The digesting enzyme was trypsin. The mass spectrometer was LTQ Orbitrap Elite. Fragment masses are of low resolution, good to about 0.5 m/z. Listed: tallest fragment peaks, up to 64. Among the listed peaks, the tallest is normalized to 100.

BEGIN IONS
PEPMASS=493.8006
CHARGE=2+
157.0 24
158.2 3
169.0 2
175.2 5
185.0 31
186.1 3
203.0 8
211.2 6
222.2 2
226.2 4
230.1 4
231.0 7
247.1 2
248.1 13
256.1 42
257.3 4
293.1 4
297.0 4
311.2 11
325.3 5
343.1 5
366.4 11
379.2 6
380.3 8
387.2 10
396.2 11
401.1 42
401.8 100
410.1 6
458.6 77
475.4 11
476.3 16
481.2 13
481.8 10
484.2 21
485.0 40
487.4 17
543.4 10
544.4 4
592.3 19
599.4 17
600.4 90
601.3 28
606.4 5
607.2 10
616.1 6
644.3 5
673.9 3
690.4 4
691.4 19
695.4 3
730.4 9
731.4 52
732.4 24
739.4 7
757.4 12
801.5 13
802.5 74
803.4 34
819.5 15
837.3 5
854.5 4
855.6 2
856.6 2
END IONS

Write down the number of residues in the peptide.
A total of 9 residues.

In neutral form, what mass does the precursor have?
The value is 985.587 Da, the product of (m/z − 1.00728) and 2.

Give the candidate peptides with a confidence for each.
ALAMGYK[+4.0251]PK[+4.0251]
Posterior probability: 0.99

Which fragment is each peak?
248.1 -> y2 | 380.3 -> y3 | 543.4 -> y4 | 600.4 -> y5 | 731.4 -> y6 | 366.4 -> y6^2 | 802.5 -> y7 | 401.8 -> y7^2 | 458.6 -> y8^2 | 185.0 -> b2 | 256.1 -> b3 | 387.2 -> b4 | 607.2 -> b6 | 739.4 -> b7 | 230.1 -> y2-H2O | 819.5 -> b8-NH3 | 157.0 -> a2 | 485.0 -> parent-H2O^2 | 544.4 -> y4 M+1 | 601.3 -> y5 M+1 | 732.4 -> y6 M+1 | 803.4 -> y7 M+1

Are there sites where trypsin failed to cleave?
Count: 0.

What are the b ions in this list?
b2, b3, b4, b6 and b7.

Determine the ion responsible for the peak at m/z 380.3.
The ion y3 gives the peak at m/z 380.3; it corresponds to the last 3 residues (KPK), charge 1+.